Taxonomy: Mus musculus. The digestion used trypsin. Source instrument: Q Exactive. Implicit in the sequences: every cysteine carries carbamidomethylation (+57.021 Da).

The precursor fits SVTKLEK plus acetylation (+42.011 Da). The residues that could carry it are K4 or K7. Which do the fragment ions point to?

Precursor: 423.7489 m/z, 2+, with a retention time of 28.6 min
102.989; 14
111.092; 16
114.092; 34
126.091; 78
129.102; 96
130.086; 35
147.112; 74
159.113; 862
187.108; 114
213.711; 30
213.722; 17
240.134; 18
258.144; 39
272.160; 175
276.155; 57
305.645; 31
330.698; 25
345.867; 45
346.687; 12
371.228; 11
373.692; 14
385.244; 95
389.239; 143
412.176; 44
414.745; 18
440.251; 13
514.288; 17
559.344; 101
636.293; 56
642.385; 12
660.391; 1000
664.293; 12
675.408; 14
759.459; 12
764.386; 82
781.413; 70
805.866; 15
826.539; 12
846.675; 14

It sits on K4: SVTK[Acetyl]LEK. It is K4, and not K7, that fits y1 at 147.112, y2 at 276.155 and y3 at 389.239.

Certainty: confident
Peaks accounted for:
147.112: y1
276.155: y2
389.239: y3
559.344: y4
660.391: y5
330.698: y5(2+)
759.459: y6
187.108: b2
129.102: y1-H2O
130.086: y1-NH3
258.144: y2-H2O
371.228: y3-H2O
642.385: y5-H2O
440.251: b4-H2O
159.113: a2
414.745: prec-H2O(2+)
272.160: internal TK[Acetyl]
385.244: internal TK[Acetyl]L
514.288: internal TK[Acetyl]LE
126.091: Imm-K(ac)-NH3